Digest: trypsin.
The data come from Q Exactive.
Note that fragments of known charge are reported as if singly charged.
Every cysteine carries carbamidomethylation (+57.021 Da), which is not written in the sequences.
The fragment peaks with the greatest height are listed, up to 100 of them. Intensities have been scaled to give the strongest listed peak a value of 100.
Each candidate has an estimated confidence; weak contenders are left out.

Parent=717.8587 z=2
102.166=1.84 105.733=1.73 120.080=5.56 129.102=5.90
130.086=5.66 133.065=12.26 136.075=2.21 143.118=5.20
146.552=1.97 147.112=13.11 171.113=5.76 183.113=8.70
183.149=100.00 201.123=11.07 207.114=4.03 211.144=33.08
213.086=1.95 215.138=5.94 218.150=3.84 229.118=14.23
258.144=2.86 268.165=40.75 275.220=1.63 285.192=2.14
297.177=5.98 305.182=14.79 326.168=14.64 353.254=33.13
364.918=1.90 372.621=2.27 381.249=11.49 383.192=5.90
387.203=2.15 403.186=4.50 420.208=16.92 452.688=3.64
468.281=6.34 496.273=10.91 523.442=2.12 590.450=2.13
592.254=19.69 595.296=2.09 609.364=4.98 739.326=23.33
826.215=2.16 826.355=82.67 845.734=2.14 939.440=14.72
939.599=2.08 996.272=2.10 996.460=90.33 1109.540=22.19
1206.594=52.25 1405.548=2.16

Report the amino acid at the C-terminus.
Lysine (K)

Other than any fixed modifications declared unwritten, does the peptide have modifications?
No, nothing to report.

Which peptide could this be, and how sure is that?
LDPLGISFGDDASK
Confidence: 98%

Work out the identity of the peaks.
F immonium = 120.080, y1-H2O = 129.102, y1-NH3 = 130.086, internal LG-CO = 143.118, y1 = 147.112, internal LG = 171.113, internal PL-CO = 183.149, a2 = 201.123, internal PL = 211.144, internal DP = 213.086, b2 = 229.118, internal GIS = 258.144, internal PLG = 268.165, y3 = 305.182, b3 = 326.168, internal PLGI = 381.249, internal DPLG = 383.192, y4-NH3 = 403.186, y4 = 420.208, a5 = 468.281, b5 = 496.273, y6 = 592.254, y12-NH3^2 = 595.296, b6 = 609.364, y7 = 739.326, y8 = 826.355, y9 = 939.440, y10 = 996.460, y11 = 1109.540, y12 = 1206.594

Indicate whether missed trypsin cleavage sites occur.
No missed sites.

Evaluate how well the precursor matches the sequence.
The computed m/z is 717.8592; the error is therefore -0.7 ppm.